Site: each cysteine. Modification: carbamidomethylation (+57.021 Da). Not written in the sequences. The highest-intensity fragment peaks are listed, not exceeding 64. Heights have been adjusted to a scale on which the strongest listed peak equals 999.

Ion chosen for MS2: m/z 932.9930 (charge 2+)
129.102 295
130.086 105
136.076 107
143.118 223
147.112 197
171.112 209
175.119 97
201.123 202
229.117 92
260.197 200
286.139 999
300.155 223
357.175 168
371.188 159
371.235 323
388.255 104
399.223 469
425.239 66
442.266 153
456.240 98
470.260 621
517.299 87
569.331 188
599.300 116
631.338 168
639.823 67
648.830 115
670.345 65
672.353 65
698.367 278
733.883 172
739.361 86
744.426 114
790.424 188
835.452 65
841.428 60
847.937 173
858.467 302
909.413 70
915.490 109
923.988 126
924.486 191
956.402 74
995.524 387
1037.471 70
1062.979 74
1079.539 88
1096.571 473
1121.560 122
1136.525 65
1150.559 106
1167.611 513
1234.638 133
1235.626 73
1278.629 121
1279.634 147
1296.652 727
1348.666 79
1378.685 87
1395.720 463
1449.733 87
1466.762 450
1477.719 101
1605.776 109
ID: AVDIAVEATHNLNEQLK
ID confidence: secure, 99%
Mods: none
Formula: C80H133N23O28
Theoretical neutral mass: 1863.9690 Da
Mass error: +1.3 ppm
Share of listed intensity explained: 83%
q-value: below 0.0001
Organism: Nasonia vitripennis
Observed mass: 1863.971 Da
Residues whose order the peaks leave open: A1-V2
Annotation: y1-H2O = 129.102; y1-NH3 = 130.086; a2 = 143.118; y1 = 147.112; b2 = 171.112; internal-DI-CO = 201.123; internal-DI = 229.117; y2 = 260.197; b3 = 286.139; internal-DIA = 300.155; internal-LNE = 357.175; y3 = 388.255; b4 = 399.223; a5 = 442.266; b5 = 470.260; y4 = 517.299; b6 = 569.331; y5 = 631.338; y11-H2O++ = 639.823; y11++ = 648.830; b7 = 698.367; y13++ = 733.883; b14++ = 739.361; y6 = 744.426; y14++ = 790.424; y15++ = 847.937; y7 = 858.467; prec-H2O++ = 923.988; prec-H2O++ isotope = 924.486; y8 = 995.524; y9-NH3 = 1079.539; y9 = 1096.571; b11 = 1121.560; y10 = 1167.611; b12 = 1234.638; y11-NH3 = 1279.634; y11 = 1296.652; y12-NH3 = 1378.685; y12 = 1395.720; y13-NH3 = 1449.733; y13 = 1466.762; b14 = 1477.719; b15 = 1605.776

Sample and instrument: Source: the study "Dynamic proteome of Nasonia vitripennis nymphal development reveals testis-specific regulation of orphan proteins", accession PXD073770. The biological material was derived from Nasonia vitripennis. Enzyme: trypsin. The measurements were made on Q Exactive HF.